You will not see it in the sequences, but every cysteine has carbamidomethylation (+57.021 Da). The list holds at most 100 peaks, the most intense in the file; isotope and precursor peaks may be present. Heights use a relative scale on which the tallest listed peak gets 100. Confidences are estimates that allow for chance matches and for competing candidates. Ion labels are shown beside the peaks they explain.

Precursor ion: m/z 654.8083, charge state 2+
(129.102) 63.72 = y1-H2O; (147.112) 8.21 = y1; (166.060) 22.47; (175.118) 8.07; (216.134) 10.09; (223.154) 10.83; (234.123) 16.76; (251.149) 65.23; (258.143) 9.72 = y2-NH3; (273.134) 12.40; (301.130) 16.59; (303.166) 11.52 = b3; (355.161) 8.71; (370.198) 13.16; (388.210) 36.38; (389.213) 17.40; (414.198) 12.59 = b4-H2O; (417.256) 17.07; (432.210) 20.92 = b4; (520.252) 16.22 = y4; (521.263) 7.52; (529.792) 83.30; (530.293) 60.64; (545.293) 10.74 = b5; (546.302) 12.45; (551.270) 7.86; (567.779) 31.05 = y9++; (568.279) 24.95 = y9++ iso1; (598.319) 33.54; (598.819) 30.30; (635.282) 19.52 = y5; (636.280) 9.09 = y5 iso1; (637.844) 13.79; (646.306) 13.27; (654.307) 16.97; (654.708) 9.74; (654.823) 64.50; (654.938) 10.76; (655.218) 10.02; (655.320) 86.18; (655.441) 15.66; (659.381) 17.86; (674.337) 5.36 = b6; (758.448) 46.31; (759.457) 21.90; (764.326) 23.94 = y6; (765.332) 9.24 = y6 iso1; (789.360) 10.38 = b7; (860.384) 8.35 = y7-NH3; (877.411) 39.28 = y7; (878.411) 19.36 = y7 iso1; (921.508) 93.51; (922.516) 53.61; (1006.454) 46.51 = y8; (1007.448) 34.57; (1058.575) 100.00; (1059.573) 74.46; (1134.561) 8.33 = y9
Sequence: SSKELEDMNQK (confident)
Elemental formula: C52H89N15O22S; Theoretical neutral mass: 1307.6027 Da; Intensity explained: 26%; Bond coverage: 7 of 10; Observed mass: 1307.602 Da

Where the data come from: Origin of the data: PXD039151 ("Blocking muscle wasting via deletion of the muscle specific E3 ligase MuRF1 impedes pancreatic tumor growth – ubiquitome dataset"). The material is from Mus musculus. Sample details: material: tibialis anterior muscle (pooled); extract: diGly (K-ε-GG) ubiquitin remnant peptide enrichment. The sample was digested using trypsin. The peptide ions were fragmented by HCD; the mass spectrometer was Orbitrap Fusion Lumos.